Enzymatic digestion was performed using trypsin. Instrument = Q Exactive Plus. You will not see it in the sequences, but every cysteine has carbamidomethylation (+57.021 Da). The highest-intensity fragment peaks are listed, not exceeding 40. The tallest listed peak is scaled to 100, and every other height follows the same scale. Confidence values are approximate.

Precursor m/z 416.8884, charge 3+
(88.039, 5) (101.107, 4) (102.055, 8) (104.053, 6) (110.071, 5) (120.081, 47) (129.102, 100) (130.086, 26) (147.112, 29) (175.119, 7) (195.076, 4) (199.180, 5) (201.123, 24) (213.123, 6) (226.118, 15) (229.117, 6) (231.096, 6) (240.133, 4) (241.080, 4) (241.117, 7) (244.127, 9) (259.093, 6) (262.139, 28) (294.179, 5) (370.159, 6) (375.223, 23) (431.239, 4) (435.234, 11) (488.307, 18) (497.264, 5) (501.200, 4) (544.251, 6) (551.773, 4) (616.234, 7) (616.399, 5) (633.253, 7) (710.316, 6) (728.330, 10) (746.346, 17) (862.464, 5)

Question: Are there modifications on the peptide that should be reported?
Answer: Nope.

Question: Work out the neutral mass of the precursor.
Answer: Applying (m/z − 1.00728) × 3 yields 1247.643 Da.

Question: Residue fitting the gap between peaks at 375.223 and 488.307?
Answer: For a gap of 113.084, the match is leucine or isoleucine (L/I), with residue mass 113.084.

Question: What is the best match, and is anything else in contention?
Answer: KEEMDKLLDK
Match confidence: firm, 99%
Other contenders: none

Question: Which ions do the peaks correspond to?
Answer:
88.039	Imm-D
101.107	a1
102.055	Imm-E
104.053	Imm-M
129.102	y1-H2O
130.086	y1-NH3
147.112	y1
240.133	b2-H2O
241.117	b2-NH3
244.127	y2-H2O
262.139	y2
370.159	b3-NH3
375.223	y3
488.307	y4
501.200	b4-NH3
551.773	b9^2
616.399	y5
633.253	b5
862.464	y7

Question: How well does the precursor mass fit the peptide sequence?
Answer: Using the theoretical m/z of 416.8883, one obtains an error of +0.2 ppm.

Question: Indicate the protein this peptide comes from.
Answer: Neurabin-2 (Ppp1r9b, Q6R891), residues 791 to 800.

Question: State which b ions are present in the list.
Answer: b5 and b9.